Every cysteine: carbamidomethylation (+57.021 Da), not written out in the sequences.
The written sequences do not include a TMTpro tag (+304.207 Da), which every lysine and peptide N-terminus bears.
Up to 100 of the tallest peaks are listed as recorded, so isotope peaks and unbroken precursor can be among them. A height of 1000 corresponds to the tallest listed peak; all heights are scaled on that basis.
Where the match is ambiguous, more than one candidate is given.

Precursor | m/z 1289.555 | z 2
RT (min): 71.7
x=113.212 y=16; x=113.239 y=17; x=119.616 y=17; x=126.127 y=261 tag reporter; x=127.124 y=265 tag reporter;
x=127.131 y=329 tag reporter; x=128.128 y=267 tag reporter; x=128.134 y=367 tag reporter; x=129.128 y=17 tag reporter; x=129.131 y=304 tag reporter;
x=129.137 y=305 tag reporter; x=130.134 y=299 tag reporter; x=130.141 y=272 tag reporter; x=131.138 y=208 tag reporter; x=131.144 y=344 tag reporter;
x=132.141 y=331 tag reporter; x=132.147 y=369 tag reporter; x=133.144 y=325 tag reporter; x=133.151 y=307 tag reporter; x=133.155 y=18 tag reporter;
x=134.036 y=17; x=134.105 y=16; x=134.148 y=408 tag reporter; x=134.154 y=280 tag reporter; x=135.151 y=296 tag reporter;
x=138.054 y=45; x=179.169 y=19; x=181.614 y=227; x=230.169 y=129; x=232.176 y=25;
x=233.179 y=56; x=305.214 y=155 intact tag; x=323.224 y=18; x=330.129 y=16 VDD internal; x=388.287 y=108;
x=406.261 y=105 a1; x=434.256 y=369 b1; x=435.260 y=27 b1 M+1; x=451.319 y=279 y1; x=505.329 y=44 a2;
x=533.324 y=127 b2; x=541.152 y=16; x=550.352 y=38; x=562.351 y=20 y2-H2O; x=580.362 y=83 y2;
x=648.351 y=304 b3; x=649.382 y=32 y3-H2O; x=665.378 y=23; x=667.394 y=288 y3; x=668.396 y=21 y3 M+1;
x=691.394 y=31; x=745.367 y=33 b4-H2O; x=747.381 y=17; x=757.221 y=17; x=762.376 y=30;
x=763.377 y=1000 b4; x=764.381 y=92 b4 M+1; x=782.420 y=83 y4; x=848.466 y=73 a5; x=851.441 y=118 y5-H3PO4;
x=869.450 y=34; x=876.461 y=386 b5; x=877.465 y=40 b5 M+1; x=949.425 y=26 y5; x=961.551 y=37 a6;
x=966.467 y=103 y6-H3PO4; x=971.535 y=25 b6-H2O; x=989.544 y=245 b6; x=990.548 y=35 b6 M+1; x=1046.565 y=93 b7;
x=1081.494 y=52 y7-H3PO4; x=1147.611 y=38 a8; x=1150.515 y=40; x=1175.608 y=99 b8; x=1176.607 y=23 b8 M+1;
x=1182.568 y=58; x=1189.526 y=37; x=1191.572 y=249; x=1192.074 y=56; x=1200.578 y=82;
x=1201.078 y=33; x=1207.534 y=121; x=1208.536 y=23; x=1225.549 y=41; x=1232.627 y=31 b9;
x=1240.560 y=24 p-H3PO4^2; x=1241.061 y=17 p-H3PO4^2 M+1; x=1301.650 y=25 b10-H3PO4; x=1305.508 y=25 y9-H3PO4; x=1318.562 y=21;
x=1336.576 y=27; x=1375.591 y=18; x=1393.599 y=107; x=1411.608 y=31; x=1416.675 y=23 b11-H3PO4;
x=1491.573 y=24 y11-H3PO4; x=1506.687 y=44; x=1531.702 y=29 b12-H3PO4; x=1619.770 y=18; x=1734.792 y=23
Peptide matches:
1. EVDDILGEGS(ph)DDS(ph)DSEK [99%]
PTMs: phosphorylation on S10 and phosphorylation on S13
Chemical formula: C87[13C]14H164N20[15N]4O49P2
Calculated mass: 2577.0905 Da
Cleavages seen: 14 of 16
Protein match: RNA polymerase II subunit A C-terminal domain phosphatase (CTDP1, Q9Y5B0)
Position in protein: 860-876
Organism: Homo sapiens
Observed mass: 2577.095 Da
Residues whose order the peaks leave open: S10-D12

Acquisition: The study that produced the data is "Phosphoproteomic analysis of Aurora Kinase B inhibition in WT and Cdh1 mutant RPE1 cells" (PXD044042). Organism: Homo sapiens. The sample: strain: RPE1; material: cells; tmt mix: wild type and Cdh1 mutant, barasertib and untreated. Digestion was done with trypsin. Peptides were fragmented with HCD and the spectra were recorded on Orbitrap Eclipse.